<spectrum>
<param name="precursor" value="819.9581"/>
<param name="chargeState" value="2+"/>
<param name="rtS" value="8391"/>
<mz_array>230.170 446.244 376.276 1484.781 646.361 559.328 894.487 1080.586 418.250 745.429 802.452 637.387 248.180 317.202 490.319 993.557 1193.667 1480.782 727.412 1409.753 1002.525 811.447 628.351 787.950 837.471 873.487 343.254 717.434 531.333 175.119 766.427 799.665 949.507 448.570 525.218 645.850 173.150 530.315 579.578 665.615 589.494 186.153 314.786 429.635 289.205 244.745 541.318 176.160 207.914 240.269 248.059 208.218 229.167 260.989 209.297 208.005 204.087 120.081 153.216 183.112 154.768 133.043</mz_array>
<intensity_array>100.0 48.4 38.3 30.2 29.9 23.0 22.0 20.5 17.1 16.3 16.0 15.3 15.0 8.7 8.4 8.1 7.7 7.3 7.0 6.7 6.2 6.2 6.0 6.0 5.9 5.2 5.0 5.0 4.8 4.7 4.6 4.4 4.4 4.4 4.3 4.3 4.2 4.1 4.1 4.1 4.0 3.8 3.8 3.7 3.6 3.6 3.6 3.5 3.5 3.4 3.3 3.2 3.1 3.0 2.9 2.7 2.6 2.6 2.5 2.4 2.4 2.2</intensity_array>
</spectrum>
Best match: [+229.1629]-SEISVGAEFNK[+229.1629]
Certainty: 99%
Alternatives: nothing close
PTMs: a TMT 6/10/11-plex tag on the N-terminus and a TMT 6/10/11-plex tag on K11
Calculated monoisotopic mass: 1637.9030 Da
Cleavages seen: 10 of 10
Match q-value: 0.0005
From protein: Complement component C9 (C9, P02748)
Precursor neutral mass: 1637.902 Da
Residues the ladder does not order: none
Labelled peaks: y1+ +K[+229.1629] 376.276, y2+ +N 490.319, y3+ +F 637.387, y4+ +E 766.427, y5+ +A 837.471, y6+ +G 894.487, y7+ +V 993.557, y8+ +S 1080.586, y9+ +I 1193.667, b1+ +[+229.1629]-S 317.202, b2+ +E 446.244, b3+ +I 559.328, b4+ +S 646.361, b5+ +V 745.429, b6+ +G 802.452, b7+ +A 873.487, b8+ +E 1002.525, b3-H2O+ 541.318, b4-H2O+ 628.351, b5-H2O+ 727.412, a1+ 289.205, a2+ 418.250, a3+ 531.333, a5+ 717.434, precursor-NH3++ 811.447, immonium F 120.081, whole tag 230.170

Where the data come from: The sample derives from Homo sapiens. Sample conditions: material: lung tissue; clinical group: never-smoker lung adenocarcinoma without EGFR or ALK alteration; extract: tryptic peptides, high-pH reversed-phase fraction, global proteome; fraction: 13. Proteins were subjected to digestion with trypsin. The peptide ions were fragmented by HCD; the mass spectrometer was Q Exactive.